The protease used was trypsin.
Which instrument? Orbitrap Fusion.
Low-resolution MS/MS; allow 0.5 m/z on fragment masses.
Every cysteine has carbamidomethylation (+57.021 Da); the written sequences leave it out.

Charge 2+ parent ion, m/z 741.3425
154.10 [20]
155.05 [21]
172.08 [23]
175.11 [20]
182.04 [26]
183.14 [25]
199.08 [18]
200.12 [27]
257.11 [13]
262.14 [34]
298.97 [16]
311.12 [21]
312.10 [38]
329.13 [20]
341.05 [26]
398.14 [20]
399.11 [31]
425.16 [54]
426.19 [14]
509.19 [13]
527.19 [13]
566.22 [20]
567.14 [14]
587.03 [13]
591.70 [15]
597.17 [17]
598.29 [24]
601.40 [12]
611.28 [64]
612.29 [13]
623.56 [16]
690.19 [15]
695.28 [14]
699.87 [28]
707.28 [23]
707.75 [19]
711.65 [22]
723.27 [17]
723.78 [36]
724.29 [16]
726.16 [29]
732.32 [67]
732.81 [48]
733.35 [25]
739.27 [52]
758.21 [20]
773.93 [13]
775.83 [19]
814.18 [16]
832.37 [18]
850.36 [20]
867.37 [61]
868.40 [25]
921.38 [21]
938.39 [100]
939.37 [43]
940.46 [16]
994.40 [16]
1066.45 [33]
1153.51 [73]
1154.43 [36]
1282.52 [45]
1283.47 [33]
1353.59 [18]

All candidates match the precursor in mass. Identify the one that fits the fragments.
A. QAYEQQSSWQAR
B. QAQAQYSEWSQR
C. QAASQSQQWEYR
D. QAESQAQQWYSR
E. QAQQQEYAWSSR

D, i.e. QAESQAQQWYSR.

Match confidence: confident
Fragment ions: 172.08 is a2 | 175.11 is y1 | 182.04 is b2-H2O | 200.12 is b2 | 262.14 is y2 | 311.12 is b3-H2O | 312.10 is b3-NH3 | 329.13 is b3 | 398.14 is b4-H2O | 399.11 is b4-NH3 | 425.16 is y3 | 426.19 is y3 M+1 | 527.19 is b5-NH3 | 597.17 is b6-H2O | 598.29 is b6-NH3 | 611.28 is y4 | 612.29 is y4 M+1 | 732.32 is prec-H2O++ | 739.27 is y5 | 850.36 is y6-NH3 | 867.37 is y6 | 868.40 is y6 M+1 | 921.38 is y7-NH3 | 938.39 is y7 | 939.37 is y7 M+1 | 1066.45 is y8 | 1153.51 is y9 | 1154.43 is y9 M+1 | 1282.52 is y10 | 1283.47 is y10 M+1 | 1353.59 is y11